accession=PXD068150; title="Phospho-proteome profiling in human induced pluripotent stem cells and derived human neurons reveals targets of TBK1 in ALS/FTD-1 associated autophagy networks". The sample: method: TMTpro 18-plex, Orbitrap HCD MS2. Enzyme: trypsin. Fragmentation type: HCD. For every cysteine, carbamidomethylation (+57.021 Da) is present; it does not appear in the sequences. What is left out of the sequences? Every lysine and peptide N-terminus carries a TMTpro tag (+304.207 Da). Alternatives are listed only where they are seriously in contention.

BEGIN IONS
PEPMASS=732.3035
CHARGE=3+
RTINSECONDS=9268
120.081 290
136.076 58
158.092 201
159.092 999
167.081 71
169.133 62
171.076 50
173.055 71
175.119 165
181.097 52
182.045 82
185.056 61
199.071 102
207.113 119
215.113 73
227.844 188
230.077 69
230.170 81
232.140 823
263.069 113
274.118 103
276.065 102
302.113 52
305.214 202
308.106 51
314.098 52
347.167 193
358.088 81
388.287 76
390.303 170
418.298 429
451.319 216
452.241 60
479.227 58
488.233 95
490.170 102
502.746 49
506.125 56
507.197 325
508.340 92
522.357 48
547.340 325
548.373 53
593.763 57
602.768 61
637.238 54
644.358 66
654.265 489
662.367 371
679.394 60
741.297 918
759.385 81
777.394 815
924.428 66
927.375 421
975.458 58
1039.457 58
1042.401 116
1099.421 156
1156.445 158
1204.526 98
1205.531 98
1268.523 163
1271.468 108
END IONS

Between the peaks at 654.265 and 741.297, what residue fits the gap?
With a residue mass of 87.032, serine (S) matches the gap of 87.032.

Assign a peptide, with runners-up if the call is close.
IEDDM(+15.99)DGGDWSFCDGR
Chance of being right: 99%

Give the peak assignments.
imm W = 159.092, y6 = 741.297, y2 = 232.140, b4 = 777.394, y5 = 654.265, b1 = 418.298, y7 = 927.375, b3 = 662.367, b2 = 547.340, y4 = 507.197, imm F = 120.081, intact tag = 305.214, y1-NH3 = 158.092, y3 = 347.167, a1 = 390.303, y1 = 175.119, b9 = 1268.523, y10 = 1156.445, y9 = 1099.421, y8 = 1042.401, DM(+15.99) internal = 263.069, y11 = 1271.468, WS internal = 274.118, CD internal = 276.065, y4-NH3 = 490.170, b9-CH4SO iso1 = 1205.531, b9-CH4SO = 1204.526, b4-H2O = 759.385, y2-NH3 = 215.113, DG internal = 173.055, DGG internal = 230.077, b3-H2O = 644.358, b5 = 924.428, b6 = 1039.457, b6-CH4SO = 975.458, y5-NH3 = 637.238, DW internal = 302.113, FC internal = 308.106

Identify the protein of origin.
Integrin alpha-6 (ITGA6, P23229), residues 163 to 178.

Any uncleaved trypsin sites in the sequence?
None present.

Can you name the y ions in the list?
y1, y2, y3, y4, y5, y6, y7, y8, y9, y10 and y11.

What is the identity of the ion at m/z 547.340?
At m/z 547.340 the ion is b2, which denotes the first 2 residues (IE), charge 1+.